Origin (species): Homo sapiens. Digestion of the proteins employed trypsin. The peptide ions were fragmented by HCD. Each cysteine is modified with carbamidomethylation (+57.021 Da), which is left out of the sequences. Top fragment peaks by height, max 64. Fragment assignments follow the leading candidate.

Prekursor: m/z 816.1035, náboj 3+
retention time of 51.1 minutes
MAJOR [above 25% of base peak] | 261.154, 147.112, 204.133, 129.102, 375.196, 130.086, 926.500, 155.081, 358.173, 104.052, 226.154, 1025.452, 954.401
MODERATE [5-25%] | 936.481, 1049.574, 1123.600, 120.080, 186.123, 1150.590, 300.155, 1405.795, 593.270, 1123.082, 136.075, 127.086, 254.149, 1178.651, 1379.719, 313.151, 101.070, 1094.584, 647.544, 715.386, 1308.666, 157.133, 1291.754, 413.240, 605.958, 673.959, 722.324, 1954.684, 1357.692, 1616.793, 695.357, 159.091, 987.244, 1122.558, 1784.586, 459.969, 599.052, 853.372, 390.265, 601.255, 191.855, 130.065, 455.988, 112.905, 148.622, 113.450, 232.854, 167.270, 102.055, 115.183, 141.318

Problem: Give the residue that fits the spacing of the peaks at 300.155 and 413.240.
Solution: Here the gap is 113.085, a match for leucine or isoleucine (L/I) with its residue mass of 113.084.

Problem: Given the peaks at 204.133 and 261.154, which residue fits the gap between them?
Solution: Delta = 57.021; match: glycine (G) (residue mass 57.021).

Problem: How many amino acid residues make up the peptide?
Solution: Residue count: 22.

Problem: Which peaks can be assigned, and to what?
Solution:
  102.055 imm(E)
  104.052 imm(M)
  129.102 y1-H2O
  130.086 y1-NH3
  147.112 y1
  157.133 a2
  186.123 y2-H2O
  204.133 y2
  261.154 y3
  300.155 b3
  358.173 y4-NH3
  375.196 y4
  413.240 b4
  593.270 y6
  722.324 y7
  926.500 b8
  954.401 y9
  1025.452 y10
  1122.558 y20-H2O(2+)
  1123.082 y20-NH3(2+)
  1150.590 b21(2+)
  1178.651 b10-NH3
  1291.754 b11-NH3

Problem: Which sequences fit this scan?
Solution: LADLIERDRLLLATMESMNGGK
Reliability: firm, 99%

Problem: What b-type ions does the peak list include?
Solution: b3, b4, b8 and b21.